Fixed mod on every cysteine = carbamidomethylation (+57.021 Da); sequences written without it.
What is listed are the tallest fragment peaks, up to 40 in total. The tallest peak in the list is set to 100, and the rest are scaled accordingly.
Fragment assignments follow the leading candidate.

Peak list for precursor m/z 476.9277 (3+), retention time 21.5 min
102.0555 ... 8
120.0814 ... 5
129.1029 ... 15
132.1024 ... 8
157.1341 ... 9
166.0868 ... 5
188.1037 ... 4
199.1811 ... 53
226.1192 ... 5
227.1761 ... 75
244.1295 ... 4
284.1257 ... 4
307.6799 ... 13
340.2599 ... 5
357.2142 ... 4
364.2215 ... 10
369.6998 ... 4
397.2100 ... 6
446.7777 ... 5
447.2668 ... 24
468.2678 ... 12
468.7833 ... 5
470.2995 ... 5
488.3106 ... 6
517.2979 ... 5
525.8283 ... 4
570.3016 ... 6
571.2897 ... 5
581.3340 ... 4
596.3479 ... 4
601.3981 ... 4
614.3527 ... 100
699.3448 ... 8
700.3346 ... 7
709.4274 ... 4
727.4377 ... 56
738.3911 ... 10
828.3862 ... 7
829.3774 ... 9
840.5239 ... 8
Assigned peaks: E immonium at 102.0555, y1 at 132.1024, a2 at 157.1341, y2-18 at 227.1761, y4-18 at 470.2995, y4 at 488.3106, b5 at 570.3016, y5 at 601.3981, b6 at 699.3448, b7 at 828.3862
Candidate peptides:
#1 AIRNDEELN[Deamidated]KLL (90%)
Mods: deamidation on N9 | Formula: C61H105N17O22 | Calculated monoisotopic mass: 1427.7620 Da | Precursor error: -0.5 ppm | Bonds covered: 5 of 11 | Neutral mass: 1427.761 Da

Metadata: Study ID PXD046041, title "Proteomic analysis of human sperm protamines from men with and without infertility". The sample was obtained from Homo sapiens. Sample details: material: sperm; extract: acid-extracted protamines, gel bands of protamine 1 and 2. Cleaved with chymotrypsin. Which instrument? Orbitrap Fusion Lumos.